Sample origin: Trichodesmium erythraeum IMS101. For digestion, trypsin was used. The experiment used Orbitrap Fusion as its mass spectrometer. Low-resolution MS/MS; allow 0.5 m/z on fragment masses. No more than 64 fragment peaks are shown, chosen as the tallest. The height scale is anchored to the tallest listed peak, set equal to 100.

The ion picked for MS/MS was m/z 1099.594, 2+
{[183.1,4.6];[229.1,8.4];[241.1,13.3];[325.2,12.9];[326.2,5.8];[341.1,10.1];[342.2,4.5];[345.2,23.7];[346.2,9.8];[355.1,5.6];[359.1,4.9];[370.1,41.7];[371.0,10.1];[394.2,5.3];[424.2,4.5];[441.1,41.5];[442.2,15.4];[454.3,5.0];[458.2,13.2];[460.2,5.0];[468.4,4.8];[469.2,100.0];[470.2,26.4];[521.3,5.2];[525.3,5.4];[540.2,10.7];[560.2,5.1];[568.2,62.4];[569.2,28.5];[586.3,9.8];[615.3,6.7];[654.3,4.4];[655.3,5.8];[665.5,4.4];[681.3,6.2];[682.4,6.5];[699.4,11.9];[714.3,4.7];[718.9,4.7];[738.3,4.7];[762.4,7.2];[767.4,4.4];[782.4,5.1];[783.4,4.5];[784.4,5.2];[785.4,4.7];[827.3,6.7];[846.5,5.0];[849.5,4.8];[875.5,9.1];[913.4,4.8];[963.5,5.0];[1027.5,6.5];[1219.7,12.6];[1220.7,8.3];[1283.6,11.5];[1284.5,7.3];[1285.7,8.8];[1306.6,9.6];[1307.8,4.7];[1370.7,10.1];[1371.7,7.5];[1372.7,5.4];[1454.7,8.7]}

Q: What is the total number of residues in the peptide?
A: Number of residues: 19.

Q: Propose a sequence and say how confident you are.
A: (pyro)-QEEVVLFSPNLLM(ox)LQLPTK [very high]

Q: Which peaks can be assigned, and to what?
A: 241.1 is b2, 345.2 is y3, 370.1 is b3, 371.0 is b3 iso1, 441.1 is a4, 458.2 is y4, 469.2 is b4, 470.2 is b4 iso1, 540.2 is a5, 568.2 is b5, 569.2 is b5 iso1, 586.3 is y5, 681.3 is b6, 682.4 is y6-NH3, 699.4 is y6, 846.5 is y7, 1283.6 is y11, 1284.5 is y11 iso1, 1370.7 is y12, 1371.7 is y12 iso1

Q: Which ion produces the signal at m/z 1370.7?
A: m/z 1370.7: y12, the last 12 residues (SPNLLMLQLPTK), charge 1+.